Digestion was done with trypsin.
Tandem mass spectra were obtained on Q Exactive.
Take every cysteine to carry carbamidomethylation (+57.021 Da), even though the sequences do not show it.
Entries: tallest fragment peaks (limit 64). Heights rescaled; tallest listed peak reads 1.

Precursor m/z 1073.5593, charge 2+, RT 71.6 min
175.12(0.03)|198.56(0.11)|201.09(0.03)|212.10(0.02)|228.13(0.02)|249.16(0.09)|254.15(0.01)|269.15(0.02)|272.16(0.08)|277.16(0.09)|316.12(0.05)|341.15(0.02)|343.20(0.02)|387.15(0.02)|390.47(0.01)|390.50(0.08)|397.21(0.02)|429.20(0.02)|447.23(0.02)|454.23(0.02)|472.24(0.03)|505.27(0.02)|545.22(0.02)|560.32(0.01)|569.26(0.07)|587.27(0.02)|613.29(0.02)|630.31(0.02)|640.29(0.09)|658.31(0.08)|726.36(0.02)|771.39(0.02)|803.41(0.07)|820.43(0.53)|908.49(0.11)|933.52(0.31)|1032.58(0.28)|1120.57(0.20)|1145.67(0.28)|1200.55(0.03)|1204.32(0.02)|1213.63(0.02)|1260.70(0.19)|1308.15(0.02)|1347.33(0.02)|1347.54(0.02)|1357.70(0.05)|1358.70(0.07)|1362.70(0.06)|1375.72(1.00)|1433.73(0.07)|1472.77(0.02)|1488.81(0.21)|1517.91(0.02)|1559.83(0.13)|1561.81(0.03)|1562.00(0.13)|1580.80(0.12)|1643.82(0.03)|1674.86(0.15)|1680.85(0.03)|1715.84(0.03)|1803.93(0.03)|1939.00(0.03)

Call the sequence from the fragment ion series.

With a charge of 2+, the precursor at m/z 1073.5593 amounts to 2145.104 Da as a neutral molecule.

y ions, from the C-terminus, starting at water plus a proton (19.018):
y1 175.12: +156.10 = R
y 447.23: +272.11 = a gap, not read here
y 560.32: +113.09 = L/I
y 820.43: +260.11 = a gap (could be L/I + M(+15.99), or P + Y, in either order)
y 933.52: +113.09 = L/I
y 1032.58: +99.06 = V
y 1145.67: +113.09 = L/I
y 1260.70: +115.03 = D
y 1375.72: +115.02 = a gap consistent with D
y 1488.81: +113.09 = L/I
y 1559.83: +71.02 = A
y 1674.86: +115.03 = D
MH+ minus the last y ion: 471.25 = a gap, not read here

Series: b; read from: N-terminus; start: a proton (1.007):
b 272.16: +271.15 = a gap, not read here
b 343.20: +71.04 = A
b 472.24: +129.04 = E
b 587.27: +115.03 = D
b 658.31: +71.04 = A
b 771.39: +113.08 = L/I

Reading, N- to C-terminus: [gap 271.15]AEDAL[gap 115.02]DLVL[gap 260.11]L[gap 272.11]R (unresolved stretches are given as masses). Mass does not tell L from I, so L stands for either.

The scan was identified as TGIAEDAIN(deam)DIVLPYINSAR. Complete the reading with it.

TGI weighs 271.153, for the gap of 271.15.
N(deam) weighs 115.027, for the gap of 115.02.
PY weighs 260.116, for the gap of 260.11.
NSA weighs 272.112, for the gap of 272.11.
Its calculated mass is 2145.095 Da, and the precursor gives 2145.104.

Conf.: firm, 99%
Peak labels: 175.12 (y1+) | 201.09 (internal-AE) | 228.13 (internal-IN) | 249.16 (internal-YI-CO) | 254.15 (b3-H2O+) | 272.16 (b3+) | 277.16 (internal-YI) | 316.12 (internal-AED) | 343.20 (b4+) | 387.15 (internal-AEDA) | 429.20 (internal-IAED) | 447.23 (y4+) | 454.23 (b5-H2O+) | 472.24 (b5+) | 560.32 (y5+) | 569.26 (b6-H2O+) | 587.27 (b6+) | 630.31 (a7+) | 640.29 (b7-H2O+) | 658.31 (b7+) | 771.39 (b8+) | 803.41 (y7-NH3+) | 820.43 (y7+) | 933.52 (y8+) | 1032.58 (y9+) | 1145.67 (y10+) | 1260.70 (y11+) | 1358.70 (y12-NH3+) | 1375.72 (y12+) | 1488.81 (y13+) | 1559.83 (y14+) | 1674.86 (y15+) | 1803.93 (y16+)